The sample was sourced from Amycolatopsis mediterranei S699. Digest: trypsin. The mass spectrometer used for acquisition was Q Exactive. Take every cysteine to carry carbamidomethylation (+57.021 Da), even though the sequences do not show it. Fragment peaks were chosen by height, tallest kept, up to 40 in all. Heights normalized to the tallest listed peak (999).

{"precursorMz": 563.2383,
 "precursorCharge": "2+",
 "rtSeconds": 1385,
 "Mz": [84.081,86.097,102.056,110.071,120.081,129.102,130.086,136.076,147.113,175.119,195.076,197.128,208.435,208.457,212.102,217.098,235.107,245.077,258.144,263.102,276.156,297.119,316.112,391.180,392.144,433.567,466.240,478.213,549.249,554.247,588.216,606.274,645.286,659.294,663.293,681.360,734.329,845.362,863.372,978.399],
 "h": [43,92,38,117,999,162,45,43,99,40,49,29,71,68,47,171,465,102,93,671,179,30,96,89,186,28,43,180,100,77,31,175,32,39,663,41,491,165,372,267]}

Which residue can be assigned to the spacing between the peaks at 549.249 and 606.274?
Here the gap is 57.025, a match for glycine (G) with its residue mass of 57.021.

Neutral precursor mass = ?
1124.462 Da = 2 × (m/z − 1.00728).

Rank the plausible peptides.
FDEAGGASDEK
Assignment confidence: 99%

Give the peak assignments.
84.081: imm K-NH3 | 102.056: imm E | 120.081: imm F | 129.102: y1-H2O | 130.086: y1-NH3 | 147.113: y1 | 235.107: a2 | 245.077: int(DE) | 258.144: y2-H2O | 263.102: b2 | 276.156: y2 | 316.112: int(DEA) | 391.180: y3 | 392.144: b3 | 478.213: y4 | 549.249: y5 | 606.274: y6 | 645.286: y7-H2O | 663.293: y7 | 734.329: y8 | 845.362: y9-H2O | 863.372: y9 | 978.399: y10

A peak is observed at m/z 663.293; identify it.
m/z 663.293 is labelled y7, which refers to the last 7 residues (GGASDEK), charge 1+.

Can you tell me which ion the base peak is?
m/z 120.081 is labelled imm F, which refers to the immonium ion of phenylalanine.

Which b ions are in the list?
b2 and b3.

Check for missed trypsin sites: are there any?
It has none.